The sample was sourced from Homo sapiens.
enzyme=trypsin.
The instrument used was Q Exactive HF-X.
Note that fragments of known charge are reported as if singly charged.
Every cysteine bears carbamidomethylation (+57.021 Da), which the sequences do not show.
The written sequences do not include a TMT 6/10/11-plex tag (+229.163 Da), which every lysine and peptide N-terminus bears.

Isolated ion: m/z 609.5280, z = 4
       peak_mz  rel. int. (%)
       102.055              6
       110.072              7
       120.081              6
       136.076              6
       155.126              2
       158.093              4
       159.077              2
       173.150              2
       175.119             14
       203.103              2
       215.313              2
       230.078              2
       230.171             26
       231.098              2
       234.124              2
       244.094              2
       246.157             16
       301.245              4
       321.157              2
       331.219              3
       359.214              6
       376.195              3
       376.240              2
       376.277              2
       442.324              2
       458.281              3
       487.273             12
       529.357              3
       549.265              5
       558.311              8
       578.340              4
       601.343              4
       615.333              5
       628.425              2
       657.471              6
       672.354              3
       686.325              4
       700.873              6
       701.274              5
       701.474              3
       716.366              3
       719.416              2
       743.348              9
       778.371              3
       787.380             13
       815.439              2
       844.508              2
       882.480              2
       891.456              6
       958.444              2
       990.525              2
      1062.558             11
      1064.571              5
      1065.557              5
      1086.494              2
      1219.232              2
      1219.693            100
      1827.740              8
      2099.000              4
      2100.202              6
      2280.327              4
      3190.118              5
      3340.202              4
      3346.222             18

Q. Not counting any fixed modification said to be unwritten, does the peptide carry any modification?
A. None.

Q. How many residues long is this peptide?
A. The peptide has 21 residues.

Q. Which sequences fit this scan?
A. EQAGGDATENFEDVGHSTDAR - confident

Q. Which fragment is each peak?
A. 175.119 y1+, 246.157 y2+, 549.265 y5+, 686.325 y6+, 743.348 y7+, 1086.494 y10+, 359.214 b1+, 487.273 b2+, 558.311 b3+, 615.333 b4+, 672.354 b5+, 787.380 b6+, 158.093 y1-NH3+, 331.219 a1+, 230.078 internal GGD, 244.094 internal GDA, 102.055 imm E, 110.072 imm H, 120.081 imm F, 230.171 whole tag